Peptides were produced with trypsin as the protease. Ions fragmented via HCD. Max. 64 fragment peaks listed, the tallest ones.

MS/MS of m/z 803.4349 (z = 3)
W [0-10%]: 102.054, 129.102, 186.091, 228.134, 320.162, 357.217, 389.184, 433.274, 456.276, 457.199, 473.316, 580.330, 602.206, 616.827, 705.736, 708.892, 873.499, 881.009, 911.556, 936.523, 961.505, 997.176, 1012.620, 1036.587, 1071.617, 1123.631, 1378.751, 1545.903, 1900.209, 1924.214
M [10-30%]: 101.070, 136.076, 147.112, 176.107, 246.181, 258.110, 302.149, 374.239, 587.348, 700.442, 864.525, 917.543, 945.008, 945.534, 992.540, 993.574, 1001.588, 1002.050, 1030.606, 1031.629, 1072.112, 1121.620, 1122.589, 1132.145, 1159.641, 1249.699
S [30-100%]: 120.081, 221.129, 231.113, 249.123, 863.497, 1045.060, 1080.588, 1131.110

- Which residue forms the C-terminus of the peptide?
  That is lysine (K).

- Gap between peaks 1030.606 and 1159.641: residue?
  A gap of 129.035 fits glutamate (E), residue mass 129.043.

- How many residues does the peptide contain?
  20 residues.

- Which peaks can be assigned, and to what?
  immonium Q (101.070); immonium E (102.054); immonium F (120.081); y1-H2O (129.102); immonium Y (136.076); y1 (147.112); a2 (221.129); internal LN (228.134); b2-H2O (231.113); y2 (246.181); b2 (249.123); internal EQ (258.110); b3-H2O (302.149); b3 (320.162); y3-NH3 (357.217); y3 (374.239); b4-H2O (389.184); y4-NH3 (456.276); b10++ (580.330); y5 (587.348); y6 (700.442); y7 (863.497); y15++ (945.008); y8 (992.540); b9 (1030.606); y17++ (1045.060); y18++ (1080.588); b19-H2O++ (1122.589); y19++ (1131.110); b10 (1159.641)

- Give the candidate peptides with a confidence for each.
    FTASIQRLIEQEEYLNVQVK, probability 99%

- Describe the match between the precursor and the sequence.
  The calculated m/z is 803.4322, so the error is +3.4 ppm.